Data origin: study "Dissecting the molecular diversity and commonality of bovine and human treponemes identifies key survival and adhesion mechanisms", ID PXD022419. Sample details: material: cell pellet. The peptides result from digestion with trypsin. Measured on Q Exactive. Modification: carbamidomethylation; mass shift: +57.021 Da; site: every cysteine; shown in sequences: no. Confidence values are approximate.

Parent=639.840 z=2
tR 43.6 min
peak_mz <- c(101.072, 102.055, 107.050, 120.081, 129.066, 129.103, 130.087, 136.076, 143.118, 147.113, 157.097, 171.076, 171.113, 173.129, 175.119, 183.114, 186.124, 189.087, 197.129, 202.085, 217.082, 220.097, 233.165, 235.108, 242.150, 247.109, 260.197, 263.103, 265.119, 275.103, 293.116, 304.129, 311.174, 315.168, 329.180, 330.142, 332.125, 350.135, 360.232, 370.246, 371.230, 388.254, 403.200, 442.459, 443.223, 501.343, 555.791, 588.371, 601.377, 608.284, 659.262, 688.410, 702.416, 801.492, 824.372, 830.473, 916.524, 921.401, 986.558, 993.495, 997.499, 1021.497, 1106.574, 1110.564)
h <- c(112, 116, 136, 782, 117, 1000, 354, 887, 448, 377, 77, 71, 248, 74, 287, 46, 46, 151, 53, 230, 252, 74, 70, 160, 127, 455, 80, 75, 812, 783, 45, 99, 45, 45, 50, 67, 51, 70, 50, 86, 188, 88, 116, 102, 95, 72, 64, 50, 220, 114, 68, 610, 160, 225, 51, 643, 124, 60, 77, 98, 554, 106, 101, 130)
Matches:
1. EYGVGANSLQLK [near certain]
Formula: C56H91N15O19; Monoisotopic mass: 1277.6616 Da; Backbone bonds with an ion: 9 of 11; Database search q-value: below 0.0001; Precursor neutral mass: 1277.665 Da
Annotated peaks:
129.103  y1-H2O
136.076  imm. Y
265.119  a2
275.103  b2-H2O
830.473  y8
147.113  y1
130.087  y1-NH3
371.230  y3-NH3
702.416  y6
102.055  a1
101.072  imm. Q
443.223  internal NSLQ
388.254  y3
370.246  y3-H2O
260.197  y2
986.558  y10
501.343  y4
350.135  b3
330.142  internal GANS
332.125  b3-H2O
329.180  internal SLQ
588.371  y5
315.168  internal NSL
311.174  internal SLQ-H2O
293.116  b2
Apparently also in the isolation window: TDFDLSGAIGKR, 2+, precursor 640.34. Ions: y1 175.119, b2 217.082, y6 601.377, y7 688.410, y8 801.492, y9 916.524